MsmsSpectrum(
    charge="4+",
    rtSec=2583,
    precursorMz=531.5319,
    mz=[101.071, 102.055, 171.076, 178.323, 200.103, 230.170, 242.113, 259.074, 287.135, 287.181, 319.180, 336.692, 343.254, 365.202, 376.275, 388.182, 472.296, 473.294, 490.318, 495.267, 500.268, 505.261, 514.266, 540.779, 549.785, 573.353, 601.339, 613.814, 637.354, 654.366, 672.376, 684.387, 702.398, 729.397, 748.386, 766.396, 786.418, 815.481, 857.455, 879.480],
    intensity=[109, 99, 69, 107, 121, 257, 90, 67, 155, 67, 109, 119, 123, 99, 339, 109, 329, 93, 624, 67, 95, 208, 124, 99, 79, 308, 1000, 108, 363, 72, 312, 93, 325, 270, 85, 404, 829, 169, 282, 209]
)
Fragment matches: 601.339 = b3, 786.418 = b6, 490.318 = y2, 766.396 = y4, 637.354 = y3, 376.275 = y1, 472.296 = b2, 702.398 = y4-CH4SO, 672.376 = b4, 573.353 = y3-CH4SO, 857.455 = b7, 729.397 = b5, 230.170 = intact tag, 879.480 = y5, 815.481 = y5-CH4SO, 287.135 = internal SAQ, 343.254 = b1, 200.103 = internal AQ, 101.071 = Q immonium, 388.182 = internal TSAQ, 319.180 = y3++, 102.055 = E immonium, 473.294 = y2-NH3, 748.386 = y4-H2O, 654.366 = b4-H2O, 495.267 = y6-H2O++, 287.181 = y3-CH4SO++
Plausible peptides:
* [TMT6plex]-LEEAGGATSAQIEM[Oxidation]NK[TMT6plex] - 99%
Elemental formula: C83[13C]8H153N21[15N]2O32S
Error: +0.1 ppm
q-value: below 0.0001
Neutral mass: 2122.098 Da
Order not fixed by the main ion series: T8-Q11

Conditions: The biological material was derived from Mus musculus. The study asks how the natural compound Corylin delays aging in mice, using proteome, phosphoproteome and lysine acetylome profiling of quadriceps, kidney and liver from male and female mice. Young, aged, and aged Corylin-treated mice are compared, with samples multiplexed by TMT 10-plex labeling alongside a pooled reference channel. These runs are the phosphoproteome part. Conditions of this sample: strain: C57BL/6J; material: quadriceps muscle; extract: TiO2 phosphopeptide enrichment (acetyl-lysine flow-through); sex: female; mixed groups: young, aged, aged + Corylin, pooled reference. The protease used was trypsin. Instrument of acquisition: Orbitrap Fusion Lumos.